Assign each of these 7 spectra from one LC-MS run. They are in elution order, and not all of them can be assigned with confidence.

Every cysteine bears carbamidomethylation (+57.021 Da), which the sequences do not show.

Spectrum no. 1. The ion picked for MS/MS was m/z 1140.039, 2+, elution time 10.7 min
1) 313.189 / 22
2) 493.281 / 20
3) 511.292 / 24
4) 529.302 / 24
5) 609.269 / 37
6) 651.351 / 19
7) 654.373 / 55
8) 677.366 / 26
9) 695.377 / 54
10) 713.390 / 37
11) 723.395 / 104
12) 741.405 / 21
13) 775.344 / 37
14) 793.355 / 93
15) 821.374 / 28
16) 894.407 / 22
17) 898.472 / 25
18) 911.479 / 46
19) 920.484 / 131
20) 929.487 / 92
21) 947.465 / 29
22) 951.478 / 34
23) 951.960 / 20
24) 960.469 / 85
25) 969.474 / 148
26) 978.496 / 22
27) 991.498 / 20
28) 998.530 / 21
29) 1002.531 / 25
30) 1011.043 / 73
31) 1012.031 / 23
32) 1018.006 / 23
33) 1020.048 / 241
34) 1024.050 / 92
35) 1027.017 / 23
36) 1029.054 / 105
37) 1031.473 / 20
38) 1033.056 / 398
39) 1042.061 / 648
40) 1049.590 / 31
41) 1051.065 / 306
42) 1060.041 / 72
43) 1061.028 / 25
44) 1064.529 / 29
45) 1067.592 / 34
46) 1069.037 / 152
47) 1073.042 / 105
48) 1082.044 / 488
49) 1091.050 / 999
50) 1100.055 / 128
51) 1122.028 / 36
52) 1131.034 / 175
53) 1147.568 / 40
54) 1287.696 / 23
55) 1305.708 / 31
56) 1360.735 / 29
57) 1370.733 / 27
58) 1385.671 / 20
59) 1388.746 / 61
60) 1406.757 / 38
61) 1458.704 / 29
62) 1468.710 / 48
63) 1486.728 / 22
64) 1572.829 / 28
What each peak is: 609.269 (y5) | 793.355 (y7) | 894.407 (y8) | 1031.473 (y9) | 1458.704 (y13) | 654.373 (b6) | 821.374 (b7) | 1147.568 (b10) | 1385.671 (b12) | 1486.728 (b13) | 313.189 (y3-H3PO4) | 511.292 (y5-H3PO4) | 695.377 (y7-H3PO4) | 775.344 (y7-H2O) | 1360.735 (y13-H3PO4) | 991.498 (y18-H3PO4++) | 723.395 (b7-H3PO4) | 1049.590 (b10-H3PO4) | 1287.696 (b12-H3PO4) | 1388.746 (b13-H3PO4) | 1468.710 (b13-H2O) | 1572.829 (b15-H3PO4) | 969.474 (b18-H3PO4++) | 1018.006 (b19-H3PO4++) | 1091.050 (precursor-H3PO4++) | 1131.034 (precursor-H2O++)
Shortlist:
1. AQGQIRS(+79.97)PTKTHTPSPTS(+79.97)PK (90%)
Share of listed intensity explained: 37%; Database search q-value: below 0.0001; Species: Mus musculus

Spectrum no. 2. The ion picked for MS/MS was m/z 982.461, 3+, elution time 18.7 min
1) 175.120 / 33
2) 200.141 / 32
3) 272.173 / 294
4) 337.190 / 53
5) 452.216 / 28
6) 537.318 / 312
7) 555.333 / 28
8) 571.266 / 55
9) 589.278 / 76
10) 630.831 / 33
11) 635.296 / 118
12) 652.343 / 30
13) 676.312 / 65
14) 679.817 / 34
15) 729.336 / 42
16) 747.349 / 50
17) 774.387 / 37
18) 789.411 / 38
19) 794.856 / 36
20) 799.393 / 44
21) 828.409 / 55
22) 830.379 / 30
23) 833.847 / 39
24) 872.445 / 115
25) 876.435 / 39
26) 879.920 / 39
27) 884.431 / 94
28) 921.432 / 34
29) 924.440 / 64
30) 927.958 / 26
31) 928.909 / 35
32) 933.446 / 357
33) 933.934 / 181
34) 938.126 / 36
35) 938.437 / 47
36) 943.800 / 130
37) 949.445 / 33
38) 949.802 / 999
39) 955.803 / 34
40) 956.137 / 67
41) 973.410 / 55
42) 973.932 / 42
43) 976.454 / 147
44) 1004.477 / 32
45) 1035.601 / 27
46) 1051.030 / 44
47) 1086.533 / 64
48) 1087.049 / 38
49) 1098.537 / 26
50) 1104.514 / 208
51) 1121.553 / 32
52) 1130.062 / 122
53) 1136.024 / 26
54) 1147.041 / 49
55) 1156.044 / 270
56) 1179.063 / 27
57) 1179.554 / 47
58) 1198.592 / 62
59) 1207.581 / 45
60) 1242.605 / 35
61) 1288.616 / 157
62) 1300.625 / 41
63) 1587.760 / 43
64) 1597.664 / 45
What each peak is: 175.120 (y1) | 272.173 (y2) | 635.296 (y5) | 679.817 (y11++) | 921.432 (y16++) | 1179.063 (y21++) | 452.216 (b5) | 589.278 (b6) | 676.312 (b7) | 747.349 (b8) | 976.454 (b10) | 1104.514 (b11) | 1300.625 (b13) | 1587.760 (b16) | 1098.537 (b21++) | 1156.044 (b22++) | 537.318 (y5-H3PO4) | 652.343 (y6-H3PO4) | 789.411 (y7-H3PO4) | 876.435 (y8-H3PO4) | 630.831 (y11-H3PO4++) | 774.387 (y14-H3PO4++) | 872.445 (y16-H3PO4++) | 1051.030 (y19-H3PO4++) | 1130.062 (y21-H3PO4++) | 1198.592 (y22-H3PO4++) | 571.266 (b6-H2O) | 729.336 (b8-H2O) | 830.379 (b9-H2O) | 1147.041 (b22-H2O++) | 1288.616 (b25-H3PO4++) | 949.802 (precursor-H3PO4+++) | 1179.554 (y21++ iso1)
Shortlist:
1. (-17.03)-QGPVSHSATQQPVTADKQQSHDPVS(+79.97)PR (99%)
Share of listed intensity explained: 66%; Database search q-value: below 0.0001; Species: Mus musculus

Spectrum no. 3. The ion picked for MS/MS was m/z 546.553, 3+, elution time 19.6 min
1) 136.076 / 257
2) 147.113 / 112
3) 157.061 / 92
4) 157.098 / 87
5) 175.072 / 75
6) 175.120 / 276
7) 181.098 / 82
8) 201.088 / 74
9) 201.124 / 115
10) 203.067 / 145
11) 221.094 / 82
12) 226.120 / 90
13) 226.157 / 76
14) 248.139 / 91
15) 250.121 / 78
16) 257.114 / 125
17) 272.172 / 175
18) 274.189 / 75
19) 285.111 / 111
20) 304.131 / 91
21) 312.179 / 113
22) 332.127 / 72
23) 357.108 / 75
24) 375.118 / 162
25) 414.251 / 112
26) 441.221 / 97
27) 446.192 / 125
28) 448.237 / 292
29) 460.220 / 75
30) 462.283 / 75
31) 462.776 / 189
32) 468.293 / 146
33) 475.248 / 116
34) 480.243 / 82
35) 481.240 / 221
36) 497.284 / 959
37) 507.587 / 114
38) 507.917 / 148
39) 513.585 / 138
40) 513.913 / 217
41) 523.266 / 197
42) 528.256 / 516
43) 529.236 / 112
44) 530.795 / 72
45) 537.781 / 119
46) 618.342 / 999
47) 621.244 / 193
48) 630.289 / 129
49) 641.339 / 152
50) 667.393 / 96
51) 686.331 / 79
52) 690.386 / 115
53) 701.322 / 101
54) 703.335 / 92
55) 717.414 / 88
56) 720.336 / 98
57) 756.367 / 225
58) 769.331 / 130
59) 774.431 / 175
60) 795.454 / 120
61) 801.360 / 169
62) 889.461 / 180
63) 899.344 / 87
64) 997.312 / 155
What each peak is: 175.120 (y1) | 312.179 (y2) | 441.221 (y3) | 528.256 (y4) | 641.339 (y5) | 756.367 (y6) | 460.220 (y7++) | 997.312 (b7) | 621.244 (b5-H3PO4) | 136.076 (Imm-Y)
Shortlist:
1. RES(+79.97)S(+79.97)VYDISEHR (98%)
Share of listed intensity explained: 20%; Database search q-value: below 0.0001; Species: Mus musculus
Another precursor seems to contribute: SDDGVAVICR (2+), giving 203.067 (b2) | 375.118 (b4) | 448.237 (y3) | 618.342 (y5) | 717.414 (y6) | 774.431 (y7) | 889.461 (y8)

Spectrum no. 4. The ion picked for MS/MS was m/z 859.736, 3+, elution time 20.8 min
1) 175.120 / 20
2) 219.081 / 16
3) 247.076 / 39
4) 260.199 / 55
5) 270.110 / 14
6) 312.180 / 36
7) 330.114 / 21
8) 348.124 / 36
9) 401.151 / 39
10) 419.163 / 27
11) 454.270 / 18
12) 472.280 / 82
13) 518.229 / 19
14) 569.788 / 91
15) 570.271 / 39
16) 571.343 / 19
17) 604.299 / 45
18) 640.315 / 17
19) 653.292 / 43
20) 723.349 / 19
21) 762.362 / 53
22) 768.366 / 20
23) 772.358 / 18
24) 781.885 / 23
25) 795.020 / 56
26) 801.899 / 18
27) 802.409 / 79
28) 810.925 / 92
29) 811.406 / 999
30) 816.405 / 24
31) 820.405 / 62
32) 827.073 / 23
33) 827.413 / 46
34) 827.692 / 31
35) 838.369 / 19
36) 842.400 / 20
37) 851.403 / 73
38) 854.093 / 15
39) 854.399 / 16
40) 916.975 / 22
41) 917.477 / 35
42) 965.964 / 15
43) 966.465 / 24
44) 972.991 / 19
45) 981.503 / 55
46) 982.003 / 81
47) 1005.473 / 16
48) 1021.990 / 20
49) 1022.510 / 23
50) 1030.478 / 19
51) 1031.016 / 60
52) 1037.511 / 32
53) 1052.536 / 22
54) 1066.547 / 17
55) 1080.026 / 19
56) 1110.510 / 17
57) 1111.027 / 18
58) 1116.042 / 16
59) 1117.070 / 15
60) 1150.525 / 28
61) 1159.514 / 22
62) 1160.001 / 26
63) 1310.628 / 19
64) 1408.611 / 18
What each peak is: 260.199 (y2) | 472.280 (y4) | 571.343 (y5) | 851.403 (y14++) | 965.964 (y16++) | 1030.478 (y17++) | 1080.026 (y18++) | 247.076 (b2) | 348.124 (b3) | 419.163 (b4) | 518.229 (b5) | 1159.514 (b20++) | 454.270 (y4-H2O) | 842.400 (y14-H2O++) | 916.975 (y16-H3PO4++) | 981.503 (y17-H3PO4++) | 1021.990 (y17-NH3++) | 1066.547 (y19-H3PO4++) | 1117.070 (y20-H3PO4++) | 330.114 (b3-H2O) | 401.151 (b4-H2O) | 1110.510 (b20-H3PO4++) | 219.081 (a2) | 827.073 (precursor-H3PO4+++) | 827.413 (precursor-H3PO4+++ iso1) | 917.477 (y16-H3PO4++ iso1) | 966.465 (y16++ iso1) | 982.003 (y17-H3PO4++ iso1)
Shortlist:
1. MDTAVETQPTCRS(+79.97)PSHKVPDLK (60%)
2. MDTAVETQPTCRSPS(+79.97)HKVPDLK (20%)
3. something unlisted (20%)
Species: Mus musculus

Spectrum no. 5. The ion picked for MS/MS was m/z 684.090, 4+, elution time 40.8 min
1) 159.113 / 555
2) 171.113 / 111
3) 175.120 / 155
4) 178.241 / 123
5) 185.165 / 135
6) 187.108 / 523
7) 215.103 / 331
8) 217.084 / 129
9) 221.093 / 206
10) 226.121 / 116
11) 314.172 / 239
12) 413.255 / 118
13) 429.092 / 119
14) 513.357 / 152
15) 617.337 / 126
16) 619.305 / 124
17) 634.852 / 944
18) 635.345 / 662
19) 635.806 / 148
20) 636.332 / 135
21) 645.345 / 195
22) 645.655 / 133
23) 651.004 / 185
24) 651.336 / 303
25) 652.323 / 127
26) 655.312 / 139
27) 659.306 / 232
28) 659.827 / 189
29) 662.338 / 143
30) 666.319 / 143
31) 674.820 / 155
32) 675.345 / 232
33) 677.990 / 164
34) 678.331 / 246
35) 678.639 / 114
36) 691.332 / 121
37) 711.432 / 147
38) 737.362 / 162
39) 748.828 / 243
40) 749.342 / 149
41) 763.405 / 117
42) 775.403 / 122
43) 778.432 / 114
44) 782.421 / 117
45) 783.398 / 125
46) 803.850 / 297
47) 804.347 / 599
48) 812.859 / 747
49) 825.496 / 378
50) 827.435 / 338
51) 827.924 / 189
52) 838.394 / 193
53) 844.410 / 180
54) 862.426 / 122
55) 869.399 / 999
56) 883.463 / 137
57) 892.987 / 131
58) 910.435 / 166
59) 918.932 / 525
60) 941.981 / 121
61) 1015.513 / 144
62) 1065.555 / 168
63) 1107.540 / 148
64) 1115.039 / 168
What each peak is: 513.357 (y4) | 825.496 (y7) | 413.255 (y7++) | 827.435 (y14++) | 941.981 (y16++) | 187.108 (b2) | 711.432 (y6-NH3) | 775.403 (y13-NH3++) | 778.432 (y14-H3PO4++) | 892.987 (y16-H3PO4++) | 1065.555 (y19-H3PO4++) | 159.113 (a2)
Shortlist:
1. SVYGVTDETQSQS(+79.97)PVHIPSQPIRK (75%)
2. SVYGVTDETQS(+79.97)QSPVHIPSQPIRK (15%)
Species: Mus musculus

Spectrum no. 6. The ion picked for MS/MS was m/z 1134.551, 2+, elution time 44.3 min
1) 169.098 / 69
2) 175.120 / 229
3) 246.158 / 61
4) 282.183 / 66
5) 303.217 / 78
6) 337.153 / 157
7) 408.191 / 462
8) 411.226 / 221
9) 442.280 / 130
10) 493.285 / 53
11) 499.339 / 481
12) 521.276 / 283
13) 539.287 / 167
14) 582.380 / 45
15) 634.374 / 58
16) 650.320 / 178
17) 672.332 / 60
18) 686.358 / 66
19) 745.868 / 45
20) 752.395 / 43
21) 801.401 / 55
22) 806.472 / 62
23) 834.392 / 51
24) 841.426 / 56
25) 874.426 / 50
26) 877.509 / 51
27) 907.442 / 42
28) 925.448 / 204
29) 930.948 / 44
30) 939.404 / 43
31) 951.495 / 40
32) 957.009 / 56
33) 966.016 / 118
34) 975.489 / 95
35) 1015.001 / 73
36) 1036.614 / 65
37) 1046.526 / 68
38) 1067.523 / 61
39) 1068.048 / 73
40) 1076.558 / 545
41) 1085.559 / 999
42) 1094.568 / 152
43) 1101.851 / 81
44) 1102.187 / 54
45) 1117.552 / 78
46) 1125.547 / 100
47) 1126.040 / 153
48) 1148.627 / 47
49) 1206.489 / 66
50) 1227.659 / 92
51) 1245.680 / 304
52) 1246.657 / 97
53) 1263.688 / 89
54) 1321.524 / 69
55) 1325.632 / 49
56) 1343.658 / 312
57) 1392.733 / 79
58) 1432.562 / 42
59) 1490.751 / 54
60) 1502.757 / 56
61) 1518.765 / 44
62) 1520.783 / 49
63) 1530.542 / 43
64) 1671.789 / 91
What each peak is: 175.120 (y1) | 303.217 (y2) | 499.339 (y4) | 975.489 (y8) | 1046.526 (y9) | 1117.552 (y10) | 1343.658 (y12) | 672.332 (y12++) | 745.868 (y13++) | 874.426 (y15++) | 930.948 (y16++) | 1015.001 (y18++) | 337.153 (b3) | 408.191 (b4) | 521.276 (b5) | 650.320 (b6) | 925.448 (b8) | 582.380 (y5-H3PO4) | 806.472 (y7-H3PO4) | 877.509 (y8-H3PO4) | 1148.627 (y11-H3PO4) | 1245.680 (y12-H3PO4) | 1325.632 (y12-H2O) | 1392.733 (y13-H3PO4) | 966.016 (y18-H3PO4++) | 907.442 (b8-H2O) | 1671.789 (b16-H3PO4) | 493.285 (a5) | 1085.559 (precursor-H3PO4++) | 1125.547 (precursor-H2O++) | 1126.040 (precursor-NH3++) | 169.098 (internal PA) | 282.183 (internal PAL) | 411.226 (internal PALE) | 539.287 (internal PALEQ) | 686.358 (internal PALEQF)
Shortlist:
1. (-17.03)-QQPALEQFPEAAAHST(+79.97)PVKR (90%)
2. (-17.03)-QQPALEQFPEAAAHS(+79.97)TPVKR (5%)
Share of listed intensity explained: 71%; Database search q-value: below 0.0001

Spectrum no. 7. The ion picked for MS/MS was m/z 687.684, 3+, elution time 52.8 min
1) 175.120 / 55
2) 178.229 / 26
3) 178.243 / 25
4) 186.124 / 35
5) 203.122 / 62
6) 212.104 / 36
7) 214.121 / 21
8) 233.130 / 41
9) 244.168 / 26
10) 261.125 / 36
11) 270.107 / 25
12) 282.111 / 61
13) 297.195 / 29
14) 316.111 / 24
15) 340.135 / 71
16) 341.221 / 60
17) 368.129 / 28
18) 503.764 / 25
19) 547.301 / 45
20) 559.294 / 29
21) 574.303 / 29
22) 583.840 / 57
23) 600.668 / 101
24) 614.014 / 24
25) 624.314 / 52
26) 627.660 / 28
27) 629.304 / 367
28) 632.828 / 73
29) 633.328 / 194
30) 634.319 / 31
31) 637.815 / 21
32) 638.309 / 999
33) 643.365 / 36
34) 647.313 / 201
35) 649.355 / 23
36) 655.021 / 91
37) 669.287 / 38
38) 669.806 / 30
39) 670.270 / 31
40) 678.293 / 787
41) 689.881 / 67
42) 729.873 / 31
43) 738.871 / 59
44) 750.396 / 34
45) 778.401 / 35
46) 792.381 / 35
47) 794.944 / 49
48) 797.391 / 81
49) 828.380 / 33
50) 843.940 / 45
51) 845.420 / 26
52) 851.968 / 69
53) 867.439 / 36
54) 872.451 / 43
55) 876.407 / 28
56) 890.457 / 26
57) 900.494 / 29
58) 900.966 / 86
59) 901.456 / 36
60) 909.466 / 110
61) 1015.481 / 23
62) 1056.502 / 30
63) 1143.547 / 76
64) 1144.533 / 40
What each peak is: 559.294 (y9++) | 632.828 (y10++) | 738.871 (y12++) | 843.940 (y14++) | 872.451 (y15++) | 900.966 (y16++) | 633.328 (y17+++) | 261.125 (b2) | 797.391 (b8) | 583.840 (y10-H3PO4++) | 624.314 (y10-NH3++) | 689.881 (y12-H3PO4++) | 729.873 (y12-H2O++) | 794.944 (y14-H3PO4++) | 851.968 (y16-H3PO4++) | 900.494 (y17-H3PO4++) | 828.380 (b15-H2O++) | 233.130 (a2) | 655.021 (precursor-H3PO4+++)
Shortlist:
1. YPGGPLPDFPNHS(+79.97)LTLKK (60%)
2. YPGGPLPDFPNHSLT(+79.97)LKK (30%)
Species: Mus musculus

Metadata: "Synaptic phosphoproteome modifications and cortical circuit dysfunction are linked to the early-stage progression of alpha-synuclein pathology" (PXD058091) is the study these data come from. This one is from Mus musculus. Cortex homogenized in ammonium bicarbonate with inhibitors, acetone precipitated, reduced/alkylated (iodoethanol), barocycler trypsin digestion, C18 desalting, PolyMAC phosphopeptide enrichment; nanoLC C18 160-min gradient, Orbitrap Fusion Lumos DDA HCD. Conditions of this sample: strain: C57; material: sensorimotor cortex homogenate; treatment: alpha-synuclein preformed fibrils; time: 3 months post-injection; extract: phosphopeptide enrichment (PolyMAC). Enzymatic digestion was performed using trypsin. The instrument was Orbitrap Fusion Lumos, and the fragmentation method was HCD.